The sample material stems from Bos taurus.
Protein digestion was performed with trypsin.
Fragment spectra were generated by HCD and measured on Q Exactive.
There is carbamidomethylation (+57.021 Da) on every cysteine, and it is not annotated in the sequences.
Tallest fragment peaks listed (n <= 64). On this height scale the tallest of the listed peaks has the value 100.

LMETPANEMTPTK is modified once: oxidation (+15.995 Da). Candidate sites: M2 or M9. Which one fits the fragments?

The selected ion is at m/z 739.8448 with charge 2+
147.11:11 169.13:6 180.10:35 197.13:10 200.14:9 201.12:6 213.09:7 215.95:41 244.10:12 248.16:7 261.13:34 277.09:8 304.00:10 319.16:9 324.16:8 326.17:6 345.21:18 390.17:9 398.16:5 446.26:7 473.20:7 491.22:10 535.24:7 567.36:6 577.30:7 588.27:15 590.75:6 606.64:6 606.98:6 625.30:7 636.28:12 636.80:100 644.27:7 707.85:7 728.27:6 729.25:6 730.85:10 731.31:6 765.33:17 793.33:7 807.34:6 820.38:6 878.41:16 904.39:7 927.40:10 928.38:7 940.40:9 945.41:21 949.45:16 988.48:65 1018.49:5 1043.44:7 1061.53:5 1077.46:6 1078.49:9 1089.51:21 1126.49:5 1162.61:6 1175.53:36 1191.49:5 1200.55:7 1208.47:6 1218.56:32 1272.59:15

Modified at M2: LM[+15.9949]ETPANEMTPTK. The fragment evidence, b2 at 261.13, y9 at 988.48 and y11 at 1218.56, agrees with M2 but not with M9.

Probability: 0.99
Labelled peaks: 988.48 [y9]; 261.13 [b2]; 1218.56 [y11]; 1089.51 [y10]; 345.21 [y3]; 588.27 [b5]; 147.11 [y1]; 197.13 [b2-CH4SO]; 491.22 [b4]; 730.85 [parent-H2O++]; 390.17 [b3]; 707.85 [parent-CH4SO++]; 644.27 [int. PANEMT]; 473.20 [b4-H2O]; 446.26 [y4]; 577.30 [y5]; 1200.55 [y11-H2O]; 248.16 [y2]; 820.38 [y7]; 326.17 [b3-CH4SO]
Looks chimeric with: AKPDANCTSPPEALETSEGDK, charge 3, m/z 739.67; its peaks: 200.14 [b2]; 319.16 [y3]; 535.24 [y5]; 636.28 [y6]; 765.33 [y7]; 878.41 [y8]; 945.41 [b9]; 949.45 [y9]; 1078.49 [y10]; 1175.53 [y11]; 1272.59 [y12]